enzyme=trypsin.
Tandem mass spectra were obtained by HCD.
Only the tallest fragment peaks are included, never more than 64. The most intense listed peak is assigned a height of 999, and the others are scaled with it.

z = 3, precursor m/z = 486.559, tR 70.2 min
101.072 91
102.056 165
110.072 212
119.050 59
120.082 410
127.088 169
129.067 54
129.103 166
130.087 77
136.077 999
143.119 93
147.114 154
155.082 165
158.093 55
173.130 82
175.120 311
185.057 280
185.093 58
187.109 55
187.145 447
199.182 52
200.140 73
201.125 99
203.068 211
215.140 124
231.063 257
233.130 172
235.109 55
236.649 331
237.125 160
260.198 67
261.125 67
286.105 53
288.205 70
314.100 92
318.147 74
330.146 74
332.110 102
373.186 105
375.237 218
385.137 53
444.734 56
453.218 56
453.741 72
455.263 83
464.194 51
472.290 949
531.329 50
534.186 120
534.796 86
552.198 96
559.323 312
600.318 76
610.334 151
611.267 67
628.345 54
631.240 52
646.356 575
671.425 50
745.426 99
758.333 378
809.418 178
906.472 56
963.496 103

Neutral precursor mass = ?
1456.655 Da, where the mass equals 3 times (m/z − 1.00728).

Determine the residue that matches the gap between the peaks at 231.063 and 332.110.
The match is threonine (T): gap 101.047, residue mass 101.048.

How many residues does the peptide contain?
13 residues long.

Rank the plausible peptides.
DDTYGPYSSPSLR, very strong

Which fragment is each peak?
175.120 = y1, 288.205 = y2, 375.237 = y3, 472.290 = y4, 236.649 = y4 2+, 559.323 = y5, 646.356 = y6, 809.418 = y7, 906.472 = y8, 453.741 = y8 2+, 963.496 = y9, 231.063 = b2, 332.110 = b3, 552.198 = b5, 158.093 = y1-NH3, 455.263 = y4-NH3, 628.345 = y6-H2O, 444.734 = y8-H2O 2+, 314.100 = b3-H2O, 534.186 = b5-H2O, 631.240 = b6-H2O, 203.068 = a2, 127.088 = GP-CO internal, 155.082 = GP internal, 173.130 = SL-CO internal, 185.093 = SP internal, 201.125 = SL internal, 233.130 = PY-CO internal, 261.125 = PY internal, 318.147 = YGP internal, 136.077 = imm. Y

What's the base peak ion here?
The signal at m/z 136.077 is annotated imm. Y: the immonium ion of tyrosine.

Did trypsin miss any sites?
Missed sites: 0.

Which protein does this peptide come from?
Scavenger receptor cysteine-rich domain-containing protein DMBT1 (DMBT1, Q9UGM3), residues 2326 to 2338.